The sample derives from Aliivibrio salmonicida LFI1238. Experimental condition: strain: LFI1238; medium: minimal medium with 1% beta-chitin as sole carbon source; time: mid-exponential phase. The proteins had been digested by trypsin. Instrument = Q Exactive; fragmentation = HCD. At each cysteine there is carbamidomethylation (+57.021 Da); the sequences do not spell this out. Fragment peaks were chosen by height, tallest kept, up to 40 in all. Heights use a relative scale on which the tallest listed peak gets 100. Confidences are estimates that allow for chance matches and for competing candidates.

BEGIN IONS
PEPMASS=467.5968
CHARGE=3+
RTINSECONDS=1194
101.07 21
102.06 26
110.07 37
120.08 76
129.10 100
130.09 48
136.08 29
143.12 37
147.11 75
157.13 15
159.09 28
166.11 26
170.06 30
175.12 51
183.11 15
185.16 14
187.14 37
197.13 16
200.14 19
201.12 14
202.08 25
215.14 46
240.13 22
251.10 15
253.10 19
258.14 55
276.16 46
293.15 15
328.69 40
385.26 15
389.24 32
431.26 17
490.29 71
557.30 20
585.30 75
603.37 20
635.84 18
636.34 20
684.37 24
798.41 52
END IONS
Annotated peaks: y1 +K 147.11 | y2 +E 276.16 | y3 +L 389.24 | y4 +T 490.29 | y5 +I 603.37 | b5 585.30 | b5^2+ 293.15 | b6 +V 684.37 | b7 +N 798.41 | y1-18 129.10 | y1-17 130.09 | y2-18 258.14 | y11-17^2+ 635.84 | a2 215.14 | a5 557.30 | imm(E) 102.06 | y11-17^2+ 13C 636.34
Sequence: IERGEVNITLEK [almost certain]
Calculated mass: 1399.7671 Da
Matched intensity: 55%
Cleavages seen: 7 of 11
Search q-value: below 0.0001
Species: Aliivibrio salmonicida